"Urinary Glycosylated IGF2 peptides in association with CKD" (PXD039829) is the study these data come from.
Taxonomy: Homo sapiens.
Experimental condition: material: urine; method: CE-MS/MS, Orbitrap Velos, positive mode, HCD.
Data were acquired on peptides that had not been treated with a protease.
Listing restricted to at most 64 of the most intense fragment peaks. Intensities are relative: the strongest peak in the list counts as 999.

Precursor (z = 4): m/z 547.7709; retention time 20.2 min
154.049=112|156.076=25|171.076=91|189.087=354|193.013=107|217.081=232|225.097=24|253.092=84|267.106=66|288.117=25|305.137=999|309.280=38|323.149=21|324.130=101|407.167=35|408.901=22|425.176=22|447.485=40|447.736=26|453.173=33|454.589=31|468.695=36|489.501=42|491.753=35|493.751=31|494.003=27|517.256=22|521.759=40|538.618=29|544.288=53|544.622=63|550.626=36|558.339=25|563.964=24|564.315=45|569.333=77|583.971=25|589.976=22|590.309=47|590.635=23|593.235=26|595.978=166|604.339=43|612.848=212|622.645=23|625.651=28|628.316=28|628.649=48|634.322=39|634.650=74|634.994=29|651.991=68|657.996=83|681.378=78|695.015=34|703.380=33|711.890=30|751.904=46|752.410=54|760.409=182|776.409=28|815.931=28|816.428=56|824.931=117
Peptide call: SEADHEGTHSTKRGHAKSRP (near certain, 99%)
PTMs: none
Chemical formula: C88H142N34O32
Precursor error: +0.7 ppm
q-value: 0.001
Protein match: Fibrinogen alpha chain (FGA, P02671)
Precursor neutral mass: 2187.054 Da
Interpreted peaks: 189.087 a2, 217.081 b2, 288.117 b3, 324.130 internal ADH, 408.901 y11^3, 425.176 internal HEGT, 453.173 internal EADH, 454.589 y12^3, 493.751 y18^4, 494.003 y18^4 13C, 558.339 y5, 569.333 y10^2, 595.978 y16^3, 604.339 y11-NH3^2, 612.848 y11^2, 634.322 y17^3, 634.650 y17^3 13C, 657.996 y18^3, 681.378 y12^2, 751.904 y14-NH3^2, 752.410 y7, 760.409 y14^2, 815.931 y15-H2O^2, 816.428 y15-NH3^2, 824.931 y15^2